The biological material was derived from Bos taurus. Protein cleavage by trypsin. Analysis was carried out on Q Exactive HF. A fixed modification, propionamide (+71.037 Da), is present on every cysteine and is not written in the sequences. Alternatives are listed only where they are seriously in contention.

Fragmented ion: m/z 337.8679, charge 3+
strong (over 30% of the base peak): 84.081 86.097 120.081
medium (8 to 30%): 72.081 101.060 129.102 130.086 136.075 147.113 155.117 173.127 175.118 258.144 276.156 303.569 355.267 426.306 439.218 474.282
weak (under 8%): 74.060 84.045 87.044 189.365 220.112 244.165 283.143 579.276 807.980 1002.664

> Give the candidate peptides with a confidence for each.
KLLAFYEK
Match confidence: very strong

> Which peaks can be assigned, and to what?
120.081 (imm. F); 84.081 (imm. K-NH3); 86.097 (imm. L/I); 129.102 (y1-H2O); 136.075 (imm. Y); 426.306 (b4); 147.113 (y1); 439.218 (y3); 258.144 (y2-H2O); 130.086 (y1-NH3); 355.267 (b3); 276.156 (y2); 84.045 (imm. E-H2O); 74.060 (y1 2+); 220.112 (y3 2+)

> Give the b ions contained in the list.
b3 and b4.

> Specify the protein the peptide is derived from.
Fucose-1-phosphate guanylyltransferase (FPGT, E1B9U5), residues 283 to 290.

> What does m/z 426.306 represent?
Peak m/z 426.306 -> b4: the first 4 residues (KLLA), charge 1+.